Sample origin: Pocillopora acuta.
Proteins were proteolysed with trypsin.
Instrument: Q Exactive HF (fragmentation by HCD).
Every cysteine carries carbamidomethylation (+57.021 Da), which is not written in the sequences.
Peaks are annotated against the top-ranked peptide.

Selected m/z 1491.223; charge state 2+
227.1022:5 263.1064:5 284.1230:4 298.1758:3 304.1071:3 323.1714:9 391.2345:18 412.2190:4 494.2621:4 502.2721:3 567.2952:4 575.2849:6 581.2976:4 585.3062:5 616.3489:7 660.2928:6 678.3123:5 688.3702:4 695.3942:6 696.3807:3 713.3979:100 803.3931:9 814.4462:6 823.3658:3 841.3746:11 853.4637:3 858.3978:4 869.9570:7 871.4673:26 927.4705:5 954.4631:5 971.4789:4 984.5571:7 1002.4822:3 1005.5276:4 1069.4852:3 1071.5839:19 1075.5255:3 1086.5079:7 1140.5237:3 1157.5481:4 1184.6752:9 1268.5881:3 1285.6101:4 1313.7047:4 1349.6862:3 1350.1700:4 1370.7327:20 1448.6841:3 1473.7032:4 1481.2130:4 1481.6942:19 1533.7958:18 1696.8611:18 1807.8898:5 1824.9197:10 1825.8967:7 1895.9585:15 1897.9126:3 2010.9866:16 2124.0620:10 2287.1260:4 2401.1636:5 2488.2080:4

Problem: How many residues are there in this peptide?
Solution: 27 residues in total.

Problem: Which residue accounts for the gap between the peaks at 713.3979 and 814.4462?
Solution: Observed difference: 101.0483. Matching residue: threonine (T). Residue mass: 101.0477.

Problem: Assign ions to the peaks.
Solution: {"227.1022": "PE internal", "284.1230": "b3", "298.1758": "PLS internal", "323.1714": "PPQ internal", "391.2345": "y3", "412.2190": "PLSN internal", "494.2621": "b5", "502.2721": "y4-NH3", "567.2952": "PPQPF internal", "575.2849": "PLSNY internal", "581.2976": "b6", "616.3489": "y5", "678.3123": "b7-NH3", "688.3702": "PLSNYL internal", "696.3807": "y6-NH3", "713.3979": "y6", "814.4462": "y7", "841.3746": "b8-NH3", "853.4637": "y8-H2O", "858.3978": "b8", "871.4673": "y8", "954.4631": "b9-NH3", "971.4789": "b9", "984.5571": "y9", "1069.4852": "b10-NH3", "1071.5839": "y10", "1086.5079": "b10", "1140.5237": "b11-NH3", "1157.5481": "b11", "1184.6752": "y11", "1268.5881": "b12-NH3", "1285.6101": "b12", "1313.7047": "y12", "1349.6862": "y24²⁺", "1370.7327": "y13", "1448.6841": "b13", "1533.7958": "y14", "1696.8611": "y15", "1807.8898": "y16-NH3", "1824.9197": "y16", "1895.9585": "y17", "2010.9866": "y18", "2124.0620": "y19", "2287.1260": "y20", "2401.1636": "y21", "2488.2080": "y22"}

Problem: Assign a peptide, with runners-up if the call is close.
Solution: GPEPLSNYLDAQYYGEISIGTPPQPFK, 0.99

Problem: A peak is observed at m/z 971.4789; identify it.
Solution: Assignment for m/z 971.4789: b9, i.e. the first 9 residues (GPEPLSNYL), charge 1+.

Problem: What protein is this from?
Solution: Peptidase A1 domain-containing protein (pdam_00020834, A0A3M6TH93, Pocillopora damicornis), residues 62 to 88 (not unique: other genes encoding it, 1).

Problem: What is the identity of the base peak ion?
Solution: The signal at m/z 713.3979 corresponds to y6, namely the last 6 residues (PPQPFK), charge 1+.

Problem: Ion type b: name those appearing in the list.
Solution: b3, b5, b6, b8, b9, b10, b11, b12 and b13.